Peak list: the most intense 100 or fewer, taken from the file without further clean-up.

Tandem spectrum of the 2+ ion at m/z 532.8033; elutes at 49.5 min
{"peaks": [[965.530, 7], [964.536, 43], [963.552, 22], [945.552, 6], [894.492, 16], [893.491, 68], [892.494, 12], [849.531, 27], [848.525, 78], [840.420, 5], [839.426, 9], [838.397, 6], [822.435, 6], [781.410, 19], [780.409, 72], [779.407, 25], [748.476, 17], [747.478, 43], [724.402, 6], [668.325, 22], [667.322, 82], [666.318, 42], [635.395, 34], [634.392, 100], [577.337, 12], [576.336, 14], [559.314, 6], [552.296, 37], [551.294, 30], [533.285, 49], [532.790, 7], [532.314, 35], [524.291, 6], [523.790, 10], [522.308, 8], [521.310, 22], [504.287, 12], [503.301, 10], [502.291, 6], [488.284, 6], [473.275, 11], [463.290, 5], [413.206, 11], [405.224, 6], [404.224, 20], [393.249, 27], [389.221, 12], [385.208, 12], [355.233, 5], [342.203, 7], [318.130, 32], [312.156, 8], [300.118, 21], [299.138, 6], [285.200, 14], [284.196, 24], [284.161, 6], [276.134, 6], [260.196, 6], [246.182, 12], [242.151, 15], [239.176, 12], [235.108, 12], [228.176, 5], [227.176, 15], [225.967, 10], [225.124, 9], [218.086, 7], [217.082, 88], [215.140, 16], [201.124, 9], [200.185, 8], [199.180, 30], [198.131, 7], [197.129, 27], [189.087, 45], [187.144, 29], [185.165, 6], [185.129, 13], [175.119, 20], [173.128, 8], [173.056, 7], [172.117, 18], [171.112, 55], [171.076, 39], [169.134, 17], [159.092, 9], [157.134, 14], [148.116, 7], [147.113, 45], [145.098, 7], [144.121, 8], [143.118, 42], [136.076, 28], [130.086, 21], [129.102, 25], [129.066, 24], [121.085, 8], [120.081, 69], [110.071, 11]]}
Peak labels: y1 = 147.113, y2 = 246.182, y3 = 393.249, y4 = 521.310, y5 = 634.392, y6 = 747.478, y7 = 848.525, y8 = 963.552, b2 = 217.082, b3 = 318.130, y1-H2O = 129.102, y1-NH3 = 130.086, y4-H2O = 503.301, y4-NH3 = 504.287, y8-H2O 2+ = 473.275, b3-H2O = 300.118, b4-H2O = 413.206, a2 = 189.087, internal ILQ = 355.233, internal LQF = 389.221, internal LQFV = 488.284, imm. F = 120.081, imm. F iso1 = 121.085, y1 iso1 = 148.116, b2 iso1 = 218.086, y5 iso1 = 635.395, y6 iso1 = 748.476, y7 iso1 = 849.531
Sequence: TDTILQFVK [0.99]
Calculated mass: 1063.5914 Da | Precursor mass error: +0.6 ppm | Intensity explained: 38% | Backbone bonds with an ion: 8 of 8 | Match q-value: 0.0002 | Neutral mass: 1063.592 Da | Order not shown by the fragments: none
Likely also present: VALLDFGATR, 2+, precursor 531.80. Ions: b2 = 171.112, y1 = 175.119, b3 = 284.196, y4 = 404.224, y5 = 551.294, y6 = 666.318, y7 = 779.407, y8 = 892.494

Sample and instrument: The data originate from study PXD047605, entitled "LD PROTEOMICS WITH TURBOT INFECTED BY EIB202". Species sampled: Scophthalmus maximus. Recorded for this sample: material: liver lipid droplets; time: 48 hours post-injection; treatment: PBS injection (control). Protease: trypsin. Instrument and fragmentation method: Q Exactive HF, HCD.